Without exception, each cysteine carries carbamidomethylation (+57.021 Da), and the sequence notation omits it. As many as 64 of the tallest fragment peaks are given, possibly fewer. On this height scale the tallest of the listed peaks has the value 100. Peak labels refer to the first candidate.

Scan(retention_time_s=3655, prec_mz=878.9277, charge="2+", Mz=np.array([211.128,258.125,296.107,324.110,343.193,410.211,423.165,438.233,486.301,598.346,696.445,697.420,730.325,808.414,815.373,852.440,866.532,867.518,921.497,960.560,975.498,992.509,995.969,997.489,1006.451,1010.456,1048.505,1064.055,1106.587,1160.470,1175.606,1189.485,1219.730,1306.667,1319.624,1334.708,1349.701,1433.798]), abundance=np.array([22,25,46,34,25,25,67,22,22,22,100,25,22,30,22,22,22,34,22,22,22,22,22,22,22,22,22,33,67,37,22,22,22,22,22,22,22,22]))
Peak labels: 438.233 = y3, 808.414 = y6, 921.497 = y7, 1106.587 = y9, 1334.708 = y11, 423.165 = b3, 1319.624 = b11, 975.498 = y8-NH3, 296.107 = a2
Leading candidate: CYVDINALQELYQK
Probability correct: 0.90
PTMs: only the fixed ones
Theoretical neutral mass: 1755.8502 Da
Matched intensity: 29%
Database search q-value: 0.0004
From protein: Tetratricopeptide repeat protein 39C (Ttc39c, Q8VE09)
Location: 169-182
Species: Mus musculus
Order not fixed by the main ion series: C1-V3, D4-I5, N6-A7, Q9-L11, Y12-K14

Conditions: Source organism: Mus musculus. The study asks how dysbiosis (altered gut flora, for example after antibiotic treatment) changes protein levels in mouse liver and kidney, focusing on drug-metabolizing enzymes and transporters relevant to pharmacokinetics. Recorded for this sample: material: liver. Proteins were digested with trypsin. The experiment used TripleTOF 5600 as its mass spectrometer.